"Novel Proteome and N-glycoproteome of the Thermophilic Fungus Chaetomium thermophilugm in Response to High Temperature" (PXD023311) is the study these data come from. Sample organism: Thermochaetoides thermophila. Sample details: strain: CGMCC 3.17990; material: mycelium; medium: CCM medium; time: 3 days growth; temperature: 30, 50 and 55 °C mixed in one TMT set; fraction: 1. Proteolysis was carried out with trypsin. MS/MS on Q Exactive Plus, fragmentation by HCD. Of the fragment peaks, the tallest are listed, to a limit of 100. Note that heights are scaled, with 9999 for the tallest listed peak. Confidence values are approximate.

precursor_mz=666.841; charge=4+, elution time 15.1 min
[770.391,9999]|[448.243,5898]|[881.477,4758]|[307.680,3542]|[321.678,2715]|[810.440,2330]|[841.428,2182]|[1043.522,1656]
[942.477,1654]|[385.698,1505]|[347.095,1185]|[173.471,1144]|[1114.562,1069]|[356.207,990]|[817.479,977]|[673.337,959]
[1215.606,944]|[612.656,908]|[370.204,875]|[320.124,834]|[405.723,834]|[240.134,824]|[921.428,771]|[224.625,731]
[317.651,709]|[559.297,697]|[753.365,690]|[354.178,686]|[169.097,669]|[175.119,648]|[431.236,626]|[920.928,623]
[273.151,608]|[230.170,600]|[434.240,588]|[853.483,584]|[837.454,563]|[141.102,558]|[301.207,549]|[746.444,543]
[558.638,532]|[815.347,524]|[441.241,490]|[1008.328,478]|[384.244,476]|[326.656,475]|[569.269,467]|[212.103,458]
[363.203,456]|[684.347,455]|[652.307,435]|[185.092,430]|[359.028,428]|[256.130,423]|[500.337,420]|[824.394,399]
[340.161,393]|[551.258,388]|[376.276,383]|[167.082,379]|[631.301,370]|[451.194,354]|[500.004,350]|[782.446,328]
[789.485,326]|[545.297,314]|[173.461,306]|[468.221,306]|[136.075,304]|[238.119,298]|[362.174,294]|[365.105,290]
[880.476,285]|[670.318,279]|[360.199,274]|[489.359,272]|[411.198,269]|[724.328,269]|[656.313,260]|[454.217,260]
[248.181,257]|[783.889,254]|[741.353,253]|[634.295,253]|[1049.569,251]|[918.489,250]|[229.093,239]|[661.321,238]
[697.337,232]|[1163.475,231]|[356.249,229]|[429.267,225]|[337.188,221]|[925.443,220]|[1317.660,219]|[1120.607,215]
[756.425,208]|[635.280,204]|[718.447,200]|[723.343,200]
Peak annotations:
y1: 175.119
y3: 360.199
y4: 431.236
y5: 559.297
y6: 673.337
y7: 770.391
y7(2+): 385.698
y8: 841.428
y9: 942.477
y10: 1043.522
y11: 1114.562
y12: 1215.606
b1: 301.207
b2: 448.243
b3: 545.297
b6: 810.440
b7: 881.477
b9: 1049.569
b10: 1120.607
y6-NH3: 656.313
y7-NH3: 753.365
y8-NH3: 824.394
y9-NH3: 925.443
b2-CH4SO: 384.244
b6-CH4SO: 746.444
b7-CH4SO: 817.479
a6: 782.446
a7: 853.483
int PA-CO: 141.102
int PA: 169.097
int PN: 212.103
int NN: 229.093
int PAA: 240.134
int PPAA: 337.188
int PNQ: 340.161
int PAAN: 354.178
int PPPA: 363.203
int APNQ: 411.198
int PPPAA: 434.240
int PAANN: 468.221
int PAANNT: 569.269
whole tag: 230.170
Peptide call: [TMT6plex]-AM[Oxidation]PPPAAPAANNTTATTAPNQANAR (0.99)
Monoisotopic mass: 2663.3289 Da
Matched intensity: 61%
Bond coverage: 18 of 24
Source protein: LisH domain-containing protein (CTHT_0047260, G0S9V0)
Organism: Chaetomium thermophilum
Order not fixed by the main ion series: P4-A6, P8-A9, N11-T13, N23-A24